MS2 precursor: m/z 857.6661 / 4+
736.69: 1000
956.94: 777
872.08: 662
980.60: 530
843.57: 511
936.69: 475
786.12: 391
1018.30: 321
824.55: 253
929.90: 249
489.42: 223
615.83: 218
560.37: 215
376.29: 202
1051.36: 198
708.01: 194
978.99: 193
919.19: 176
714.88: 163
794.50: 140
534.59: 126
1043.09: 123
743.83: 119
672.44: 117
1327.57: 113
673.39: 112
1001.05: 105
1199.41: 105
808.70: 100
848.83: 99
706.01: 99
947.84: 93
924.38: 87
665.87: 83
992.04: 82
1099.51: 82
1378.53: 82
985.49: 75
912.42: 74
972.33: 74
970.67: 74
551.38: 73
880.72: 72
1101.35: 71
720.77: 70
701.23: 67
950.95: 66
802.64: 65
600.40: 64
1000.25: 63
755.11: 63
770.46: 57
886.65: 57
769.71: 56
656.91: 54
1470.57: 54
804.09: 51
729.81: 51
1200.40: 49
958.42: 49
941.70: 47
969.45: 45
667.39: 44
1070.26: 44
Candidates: {"[TMT6plex]-SVGDES[Phospho]WEQTQEGDVGALYHEQLALK[TMT6plex]": "moderate, 70%", "[TMT6plex]-S[Phospho]VGDESWEQTQEGDVGALYHEQLALK[TMT6plex]": "very weak, 25%"}
Source protein: Small subunit processome component 20 homolog (UTP20, O75691)
Location: 783-808
Protein's organism: Homo sapiens
Peak identities (top candidate):
- 376.29: y1
- 489.42: y2
- 560.37: y3
- 534.59: y7++
- 672.44: y9++
- 708.01: y10++
- 736.69: y11++
- 786.12: y12++
- 843.57: y13++
- 936.69: y15++
- 1051.36: y17++
- 701.23: y17+++
- 743.83: y18+++
- 848.83: y20+++
- 947.84: y22+++
- 1199.41: b8
- 1327.57: b9
- 714.88: b10++
- 978.99: b15++
- 1043.09: b17++
- 1099.51: b18++
- 1378.53: b22++
- 880.72: b14-H3PO4++
- 958.42: b16-H3PO4++
- 872.08: b13++ or y14++
- 1200.40: b8 isotope

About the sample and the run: The analysed material came from Homo sapiens. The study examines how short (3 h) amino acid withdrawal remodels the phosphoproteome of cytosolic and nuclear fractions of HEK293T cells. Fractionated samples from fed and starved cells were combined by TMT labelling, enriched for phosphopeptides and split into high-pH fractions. Sample details: strain: HEK293T; material: cells; extract: phosphopeptide enrichment (Fe-NTA); fraction: 5. Digested with trypsin. Tandem mass spectra were obtained on Orbitrap Fusion Lumos by means of CID fragmentation. The fragment scans are low resolution (about ±0.5 m/z).